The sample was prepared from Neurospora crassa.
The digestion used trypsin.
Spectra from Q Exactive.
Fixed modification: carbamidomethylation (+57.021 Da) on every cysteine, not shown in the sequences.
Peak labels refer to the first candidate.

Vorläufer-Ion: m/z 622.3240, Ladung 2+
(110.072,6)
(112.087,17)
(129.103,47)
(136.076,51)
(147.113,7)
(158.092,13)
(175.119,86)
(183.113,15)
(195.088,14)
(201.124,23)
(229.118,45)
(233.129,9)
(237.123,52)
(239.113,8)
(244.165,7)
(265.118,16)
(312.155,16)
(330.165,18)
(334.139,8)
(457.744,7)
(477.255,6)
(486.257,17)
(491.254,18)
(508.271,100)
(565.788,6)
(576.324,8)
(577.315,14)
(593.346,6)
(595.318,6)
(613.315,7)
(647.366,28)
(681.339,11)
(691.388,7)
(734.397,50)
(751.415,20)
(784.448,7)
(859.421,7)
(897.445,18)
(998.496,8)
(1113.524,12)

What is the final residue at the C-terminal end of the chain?
R (arginine).

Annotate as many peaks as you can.
imm(R-NH3)	112.087
imm(Y)	136.076
y1-NH3	158.092
y1	175.119
a2	201.124
b2	229.118
internal TY-CO	237.123
internal TY	265.118
b3-H2O	312.155
b3	330.165
y7^2	457.744
y3-NH3	477.255
y8^2	508.271
y9^2	565.788
y4-NH3	576.324
y4	593.346
precursor-H2O^2	613.315
y5-NH3	647.366
y6-NH3	734.397
y6	751.415
y7-NH3	897.445
y8-NH3	998.496
y9-NH3	1113.524

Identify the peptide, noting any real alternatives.
LDTYSAVYRR, probability 99%

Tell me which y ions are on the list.
y1, y4, y6, y7, y8 and y9.

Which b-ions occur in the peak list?
b2 and b3.

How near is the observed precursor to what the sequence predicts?
The calculated m/z comes out at 622.3251, for an error of -1.8 ppm.